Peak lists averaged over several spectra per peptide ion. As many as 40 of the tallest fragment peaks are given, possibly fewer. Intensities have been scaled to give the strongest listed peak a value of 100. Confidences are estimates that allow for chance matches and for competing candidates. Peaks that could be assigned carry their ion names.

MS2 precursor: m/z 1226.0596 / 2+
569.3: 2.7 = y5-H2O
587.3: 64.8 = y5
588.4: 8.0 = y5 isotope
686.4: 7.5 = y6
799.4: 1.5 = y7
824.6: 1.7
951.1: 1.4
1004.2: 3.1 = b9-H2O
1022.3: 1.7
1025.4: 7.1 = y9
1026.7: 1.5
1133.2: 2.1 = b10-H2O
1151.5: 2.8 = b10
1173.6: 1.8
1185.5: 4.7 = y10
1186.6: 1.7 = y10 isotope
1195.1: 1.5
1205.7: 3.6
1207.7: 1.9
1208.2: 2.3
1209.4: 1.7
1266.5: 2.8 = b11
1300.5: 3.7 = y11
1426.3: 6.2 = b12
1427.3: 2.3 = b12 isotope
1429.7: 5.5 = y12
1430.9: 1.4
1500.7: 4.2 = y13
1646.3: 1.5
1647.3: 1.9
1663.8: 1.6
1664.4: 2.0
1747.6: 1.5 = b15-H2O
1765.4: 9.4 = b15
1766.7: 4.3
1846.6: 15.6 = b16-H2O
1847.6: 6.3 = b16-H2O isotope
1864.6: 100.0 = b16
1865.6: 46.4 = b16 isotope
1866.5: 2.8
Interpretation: TVEAEEEYAEDC[Carbamidomethyl]PELVPIETK
ID confidence: good
Close rivals: none close
Modified residues: carbamidomethylation on C12
Calculated monoisotopic mass: 2450.1047 Da
Bond coverage: 8 of 20
From protein: Zinc-regulated GTPase metalloprotein activator 1 (Zng1, Q99MB4)
Protein's organism: Rattus norvegicus
Residues whose order the peaks leave open: T1-Y8, P13-E14, P17-K21

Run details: The sample comes from Rattus norvegicus. Fragmentation type: CID. Fragment m/z values are accurate only to about 0.5.